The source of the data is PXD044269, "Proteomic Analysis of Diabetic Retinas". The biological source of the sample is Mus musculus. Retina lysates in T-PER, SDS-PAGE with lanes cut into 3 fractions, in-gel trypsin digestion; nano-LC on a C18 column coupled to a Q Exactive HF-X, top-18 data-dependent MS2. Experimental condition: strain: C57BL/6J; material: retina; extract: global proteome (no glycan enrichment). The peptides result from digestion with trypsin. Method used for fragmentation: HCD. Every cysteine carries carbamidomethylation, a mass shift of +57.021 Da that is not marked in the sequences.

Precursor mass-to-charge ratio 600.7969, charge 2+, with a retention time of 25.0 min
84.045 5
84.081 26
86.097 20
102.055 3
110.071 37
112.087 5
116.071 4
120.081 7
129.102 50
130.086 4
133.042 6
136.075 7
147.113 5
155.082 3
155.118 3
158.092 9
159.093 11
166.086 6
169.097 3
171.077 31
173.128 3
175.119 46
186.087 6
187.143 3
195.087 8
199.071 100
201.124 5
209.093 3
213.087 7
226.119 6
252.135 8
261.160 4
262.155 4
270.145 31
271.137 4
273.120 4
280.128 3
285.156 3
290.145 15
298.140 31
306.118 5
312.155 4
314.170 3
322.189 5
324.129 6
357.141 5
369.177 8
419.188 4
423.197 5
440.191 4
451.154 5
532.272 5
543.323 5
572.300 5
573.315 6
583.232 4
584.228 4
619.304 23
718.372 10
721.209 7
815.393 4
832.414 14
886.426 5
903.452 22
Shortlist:
* [Delta:H(2)C(2)]-DGVANVSIEDR [85%]
Modifications: an acetaldehyde adduct on the N-terminus
Calculated mass: 1199.5782 Da
From protein: Superoxide dismutase [Cu-Zn] (Sod1, P08228)
Marked peaks:
m/z 175.119: y1
m/z 290.145: y2
m/z 419.188: y3
m/z 532.272: y4
m/z 619.304: y5
m/z 718.372: y6
m/z 832.414: y7
m/z 903.452: y8
m/z 199.071: b2
m/z 298.140: b3
m/z 369.177: b4
m/z 158.092: y1-NH3
m/z 273.120: y2-NH3
m/z 815.393: y7-NH3
m/z 886.426: y8-NH3
m/z 280.128: b3-H2O
m/z 171.077: a2
m/z 270.145: a3
m/z 173.128: internal SI-CO
m/z 186.087: internal AN
m/z 201.124: internal SI
m/z 285.156: internal VAN
m/z 84.045: imm(E-H2O)
m/z 86.097: imm(L/I)
m/z 102.055: imm(E)
m/z 112.087: imm(R-NH3)